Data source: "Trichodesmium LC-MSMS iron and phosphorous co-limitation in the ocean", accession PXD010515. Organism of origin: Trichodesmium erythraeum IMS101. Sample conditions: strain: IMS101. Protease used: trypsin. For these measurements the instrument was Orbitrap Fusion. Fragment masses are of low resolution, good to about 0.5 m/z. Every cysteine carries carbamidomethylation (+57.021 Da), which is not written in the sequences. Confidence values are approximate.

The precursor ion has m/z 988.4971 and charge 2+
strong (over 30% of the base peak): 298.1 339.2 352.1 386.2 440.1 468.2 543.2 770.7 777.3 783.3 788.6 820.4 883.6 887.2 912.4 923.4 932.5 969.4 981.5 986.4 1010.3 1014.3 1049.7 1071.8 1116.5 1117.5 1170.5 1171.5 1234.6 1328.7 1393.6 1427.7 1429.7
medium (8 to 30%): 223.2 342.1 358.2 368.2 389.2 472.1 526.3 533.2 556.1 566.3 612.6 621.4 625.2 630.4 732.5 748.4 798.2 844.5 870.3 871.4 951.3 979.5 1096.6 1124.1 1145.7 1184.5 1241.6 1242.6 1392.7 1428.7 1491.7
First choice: QADAVVSAGNSGAAM[+15.9949]ASALLR
Certainty: 90%
Modified residues: oxidation on M15 | Formula: C80H138N26O30S | Calculated mass: 1974.9793 Da | Precursor mass error: +0.2 ppm | Cleavages seen: 7 of 20 | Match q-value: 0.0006 | From protein: Phosphate acyltransferase (plsX, Q114K1) | Residues: 97-117 | Species: Trichodesmium erythraeum | Neutral mass: 1974.980 Da | Residues whose order the peaks leave open: Q1-A4, S7-A8, G9-A14, A16-S17, A18-R21
Fragment annotation: 298.1 is b_3-NH3, 358.2 is a_4, 368.2 is b_4-H2O, 386.2 is b_4, 468.2 is b_5-NH3, 472.1 is y_4, 556.1 is a_6, 566.3 is b_6-H2O, 630.4 is y_6, 777.3 is y_7, 979.5 is prec-H2O 2+, 1234.6 is y_13, 1392.7 is y_15, 1491.7 is y_16